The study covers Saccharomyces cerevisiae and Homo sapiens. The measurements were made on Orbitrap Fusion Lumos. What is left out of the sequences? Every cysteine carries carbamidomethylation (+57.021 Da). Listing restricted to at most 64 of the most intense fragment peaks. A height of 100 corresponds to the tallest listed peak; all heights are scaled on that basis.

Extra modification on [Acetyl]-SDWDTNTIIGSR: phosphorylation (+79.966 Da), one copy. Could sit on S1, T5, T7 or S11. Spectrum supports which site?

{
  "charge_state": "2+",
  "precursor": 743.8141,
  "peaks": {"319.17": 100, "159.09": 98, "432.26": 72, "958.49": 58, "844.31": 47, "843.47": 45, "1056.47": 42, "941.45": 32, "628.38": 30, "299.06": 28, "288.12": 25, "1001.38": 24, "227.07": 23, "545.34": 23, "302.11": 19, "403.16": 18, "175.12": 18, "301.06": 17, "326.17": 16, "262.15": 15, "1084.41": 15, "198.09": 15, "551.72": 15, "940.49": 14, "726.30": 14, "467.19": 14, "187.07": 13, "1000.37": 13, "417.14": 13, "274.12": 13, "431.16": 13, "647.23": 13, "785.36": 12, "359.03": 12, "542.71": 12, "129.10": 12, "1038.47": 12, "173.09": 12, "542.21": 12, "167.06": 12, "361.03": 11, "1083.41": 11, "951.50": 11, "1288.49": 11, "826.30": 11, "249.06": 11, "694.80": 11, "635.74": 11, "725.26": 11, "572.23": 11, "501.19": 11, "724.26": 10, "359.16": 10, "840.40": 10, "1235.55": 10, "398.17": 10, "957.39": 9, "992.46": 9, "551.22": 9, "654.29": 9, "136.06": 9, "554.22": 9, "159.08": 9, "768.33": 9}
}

With the modification on T7 there is a fit to b5 at 647.23 and y7 at 840.40; with it on T5 there is not. The fragment evidence, y3 at 319.17, y4 at 432.26 and y5 at 545.34, agrees with T7 but not with S11. Supporting ion data: b3 at 431.16, y8 at 941.45 and y9 at 1056.47. Fit: T7, not S1. The modification sits at T7, so the peptide is [Acetyl]-SDWDTNT[Phospho]IIGSR.

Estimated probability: 99%
Ions assigned: 175.12 = y1 | 262.15 = y2 | 319.17 = y3 | 432.26 = y4 | 545.34 = y5 | 840.40 = y7 | 941.45 = y8 | 1056.47 = y9 | 431.16 = b3 | 647.23 = b5 | 628.38 = y6-H3PO4 | 843.47 = y8-H3PO4 | 958.49 = y9-H3PO4 | 1038.47 = y9-H2O | 227.07 = b2-H2O | 844.31 = b7-H3PO4 | 957.39 = b8-H3PO4 | 403.16 = a3 | 274.12 = int. DW-CO | 302.11 = int. DW | 417.14 = int. DWD | 159.09 = W immonium